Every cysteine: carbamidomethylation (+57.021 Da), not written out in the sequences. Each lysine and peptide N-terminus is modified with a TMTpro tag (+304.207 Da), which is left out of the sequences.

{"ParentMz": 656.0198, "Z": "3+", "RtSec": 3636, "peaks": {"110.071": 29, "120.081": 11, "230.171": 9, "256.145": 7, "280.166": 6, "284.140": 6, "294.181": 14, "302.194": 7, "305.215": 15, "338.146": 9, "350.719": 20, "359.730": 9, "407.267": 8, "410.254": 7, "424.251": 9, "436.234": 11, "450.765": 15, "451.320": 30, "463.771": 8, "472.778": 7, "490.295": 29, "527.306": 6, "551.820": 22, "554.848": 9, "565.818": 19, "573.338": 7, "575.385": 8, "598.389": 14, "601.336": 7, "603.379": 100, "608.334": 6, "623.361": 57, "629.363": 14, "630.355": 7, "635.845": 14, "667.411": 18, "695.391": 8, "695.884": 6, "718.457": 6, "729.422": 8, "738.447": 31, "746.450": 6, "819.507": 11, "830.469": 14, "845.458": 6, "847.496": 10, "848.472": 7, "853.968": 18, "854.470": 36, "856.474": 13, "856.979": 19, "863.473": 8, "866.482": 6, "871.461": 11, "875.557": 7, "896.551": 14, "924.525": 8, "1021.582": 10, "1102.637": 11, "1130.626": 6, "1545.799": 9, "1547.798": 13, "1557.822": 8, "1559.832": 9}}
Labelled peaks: 451.320 [y1 +K]; 598.389 [y2 +F]; 746.450 [b4]; 847.496 [b5 +T]; 424.251 [b5²⁺]; 472.778 [b6²⁺ +P]; 1130.626 [b7 +W]; 565.818 [b7²⁺]; 601.336 [b8²⁺ +A]; 667.411 [y3-H3PO4]; 738.447 [y4-H3PO4]; 924.525 [y5-H3PO4]; 1021.582 [y6-H3PO4]; 573.338 [b2-NH3]; 629.363 [b3-H2O]; 630.355 [b3-NH3]; 729.422 [b4-NH3]; 830.469 [b5-NH3]; 463.771 [b6-H2O²⁺]; 635.845 [b9-H3PO4²⁺]; 718.457 [a4]; 1102.637 [a7]; 623.361 [parent-H3PO4³⁺]; 120.081 [imm F]; 305.215 [tag ion]
Proposed peptide: REGVTPWAS[Phospho]FK
Confidence in the match: confident, 99%
Molecular formula: C75[13C]14H139N18[15N]4O25P | Theoretical neutral mass: 1965.0370 Da | Protein: A-kinase anchor protein 12 (AKAP12, Q02952) | Location: 604-614 | Organism: Homo sapiens | Order not shown by the fragments: R1-V4

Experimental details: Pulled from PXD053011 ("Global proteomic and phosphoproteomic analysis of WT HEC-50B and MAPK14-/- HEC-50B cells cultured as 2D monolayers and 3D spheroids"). Material from Homo sapiens was analysed. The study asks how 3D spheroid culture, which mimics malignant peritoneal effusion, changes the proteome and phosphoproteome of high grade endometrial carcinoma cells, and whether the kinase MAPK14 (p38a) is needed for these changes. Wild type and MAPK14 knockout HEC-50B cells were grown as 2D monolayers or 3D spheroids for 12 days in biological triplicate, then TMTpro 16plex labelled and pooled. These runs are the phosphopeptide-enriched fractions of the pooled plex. Sample conditions: strain: HEC-50B; material: cells; time: 12 days culture; extract: phosphopeptides (Fe-NTA enrichment); mixed conditions: wild type and MAPK14 knockout, 2D monolayer and 3D spheroid; fraction: 1. The proteins were cleaved with trypsin. Instrument used: Orbitrap Exploris 480. Fragmentation used: HCD.